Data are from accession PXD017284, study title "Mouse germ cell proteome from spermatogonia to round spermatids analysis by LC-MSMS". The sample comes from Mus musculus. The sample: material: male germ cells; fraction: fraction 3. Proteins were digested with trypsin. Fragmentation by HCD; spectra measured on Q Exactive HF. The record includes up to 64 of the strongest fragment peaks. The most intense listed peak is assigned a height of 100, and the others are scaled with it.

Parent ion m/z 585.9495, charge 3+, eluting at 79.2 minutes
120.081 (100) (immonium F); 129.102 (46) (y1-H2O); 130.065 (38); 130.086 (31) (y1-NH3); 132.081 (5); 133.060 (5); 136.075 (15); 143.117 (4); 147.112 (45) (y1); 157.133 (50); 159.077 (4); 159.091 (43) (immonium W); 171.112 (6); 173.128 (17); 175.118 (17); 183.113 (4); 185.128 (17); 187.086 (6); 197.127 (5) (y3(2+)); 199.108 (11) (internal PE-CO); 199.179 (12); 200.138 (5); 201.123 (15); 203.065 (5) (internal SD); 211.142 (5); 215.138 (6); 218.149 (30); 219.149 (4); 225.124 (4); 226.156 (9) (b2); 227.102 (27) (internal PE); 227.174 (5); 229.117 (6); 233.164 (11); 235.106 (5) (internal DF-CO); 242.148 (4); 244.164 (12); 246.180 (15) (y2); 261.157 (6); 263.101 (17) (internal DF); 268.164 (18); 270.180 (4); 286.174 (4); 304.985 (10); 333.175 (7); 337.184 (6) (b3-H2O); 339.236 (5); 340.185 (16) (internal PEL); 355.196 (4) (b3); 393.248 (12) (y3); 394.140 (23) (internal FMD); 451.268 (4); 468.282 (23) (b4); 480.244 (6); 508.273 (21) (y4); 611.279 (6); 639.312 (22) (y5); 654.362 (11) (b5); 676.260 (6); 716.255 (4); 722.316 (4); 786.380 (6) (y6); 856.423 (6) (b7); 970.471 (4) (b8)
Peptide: KPELWSDNFMDFVK - 0.99
Theoretical neutral mass: 1754.8338 Da; Precursor mass error: -4.1 ppm; Share of listed intensity explained: 57%; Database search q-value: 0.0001; From protein: Serine/threonine-protein kinase 4 (Stk4, Q9JI11); Position in protein: 246-259; Organism: Mus musculus; Residues whose order the peaks leave open: K1-P2, S6-D7